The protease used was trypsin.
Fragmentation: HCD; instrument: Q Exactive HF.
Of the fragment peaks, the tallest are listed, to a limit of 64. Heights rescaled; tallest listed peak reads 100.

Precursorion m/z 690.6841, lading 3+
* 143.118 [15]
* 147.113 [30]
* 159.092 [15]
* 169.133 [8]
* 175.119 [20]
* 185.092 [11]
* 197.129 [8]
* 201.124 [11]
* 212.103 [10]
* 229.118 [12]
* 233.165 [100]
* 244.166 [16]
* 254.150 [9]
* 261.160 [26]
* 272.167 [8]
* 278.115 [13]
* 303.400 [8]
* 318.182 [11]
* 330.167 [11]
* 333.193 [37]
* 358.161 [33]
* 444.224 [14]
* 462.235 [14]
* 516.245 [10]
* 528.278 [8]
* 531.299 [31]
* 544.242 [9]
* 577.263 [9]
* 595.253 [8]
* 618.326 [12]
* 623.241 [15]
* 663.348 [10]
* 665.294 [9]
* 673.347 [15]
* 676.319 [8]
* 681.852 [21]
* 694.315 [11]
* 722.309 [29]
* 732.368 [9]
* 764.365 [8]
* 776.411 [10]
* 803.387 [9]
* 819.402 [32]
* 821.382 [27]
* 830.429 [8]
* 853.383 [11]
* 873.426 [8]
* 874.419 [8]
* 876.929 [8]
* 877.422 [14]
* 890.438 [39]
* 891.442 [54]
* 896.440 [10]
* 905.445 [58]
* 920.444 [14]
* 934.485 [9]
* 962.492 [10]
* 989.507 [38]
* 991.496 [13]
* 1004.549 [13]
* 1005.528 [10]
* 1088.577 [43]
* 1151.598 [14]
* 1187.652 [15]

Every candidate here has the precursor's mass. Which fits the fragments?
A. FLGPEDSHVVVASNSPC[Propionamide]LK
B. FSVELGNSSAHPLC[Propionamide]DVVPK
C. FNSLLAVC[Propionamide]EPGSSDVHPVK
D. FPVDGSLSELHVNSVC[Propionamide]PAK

The peptide is FLGPEDSHVVVASNSPC[Propionamide]LK (A). The counts of b and y ions that match are 13 for A, 2 for B, 2 for C and 3 for D.

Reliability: firm
What each peak is:
147.113: y1
185.092: internal SP
233.165: a2
261.160: b2
318.182: b3
531.299: y4
618.326: y5
732.368: y6
819.402: y7
873.426: y8-NH3
876.929: y16²⁺
890.438: y8
896.440: y17-H2O²⁺
905.445: y17²⁺
989.507: y9
1088.577: y10
1187.652: y11